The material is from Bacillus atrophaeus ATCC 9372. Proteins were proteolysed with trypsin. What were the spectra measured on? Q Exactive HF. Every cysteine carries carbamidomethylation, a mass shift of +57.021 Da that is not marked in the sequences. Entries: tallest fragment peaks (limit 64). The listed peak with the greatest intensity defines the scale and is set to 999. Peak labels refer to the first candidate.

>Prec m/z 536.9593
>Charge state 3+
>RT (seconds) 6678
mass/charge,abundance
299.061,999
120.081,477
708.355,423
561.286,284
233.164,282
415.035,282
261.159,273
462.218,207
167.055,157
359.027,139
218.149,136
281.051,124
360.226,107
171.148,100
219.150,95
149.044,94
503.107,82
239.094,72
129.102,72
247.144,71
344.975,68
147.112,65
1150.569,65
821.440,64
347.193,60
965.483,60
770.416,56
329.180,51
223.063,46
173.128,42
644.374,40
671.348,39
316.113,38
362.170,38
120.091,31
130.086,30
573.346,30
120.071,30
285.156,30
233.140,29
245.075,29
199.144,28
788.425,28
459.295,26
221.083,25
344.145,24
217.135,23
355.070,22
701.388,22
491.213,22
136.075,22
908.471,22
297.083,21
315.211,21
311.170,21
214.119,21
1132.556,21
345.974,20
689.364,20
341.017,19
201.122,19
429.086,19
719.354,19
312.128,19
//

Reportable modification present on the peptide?
Modifications to report: none.

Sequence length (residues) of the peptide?
16 amino acid residues.

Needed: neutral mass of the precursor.
In daltons, 1607.856, from (m/z − 1.00728) × 3.

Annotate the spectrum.
y1 (147.11); y2 (218.15); y3 (347.19); y4 (462.22); y5 (561.29); y6 (708.36); y7 (821.44); y8 (908.47); y9 (965.48); y12 (1150.57); b2 (261.16); b3 (360.23); b4 (459.30); b7 (644.37); b8 (701.39); b9 (788.43); y1-H2O (129.10); y1-NH3 (130.09); y2-NH3 (201.12); y3-H2O (329.18); y12-H2O (1132.56); b9-H2O (770.42); a2 (233.16); int VV-CO (171.15); int VV (199.14); int VGG (214.12); int FV-CO (219.15); int DE (245.08); int FV (247.14); int VGGA (285.16); int DEA (316.11); int VDE (344.15); int FVD (362.17); int FVDE (491.21); Imm-F (120.08)

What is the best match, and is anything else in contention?
- LFVVGGAGSLFVDEAK (99%)

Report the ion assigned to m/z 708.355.
m/z 708.355 is y6: the last 6 residues (FVDEAK), charge 1+.

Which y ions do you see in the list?
y1, y2, y3, y4, y5, y6, y7, y8, y9 and y12.

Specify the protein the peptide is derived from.
Oxidoreductase (BATR1942_16265, A0ABM5M227), residues 96 to 111.

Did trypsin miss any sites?
No site was missed.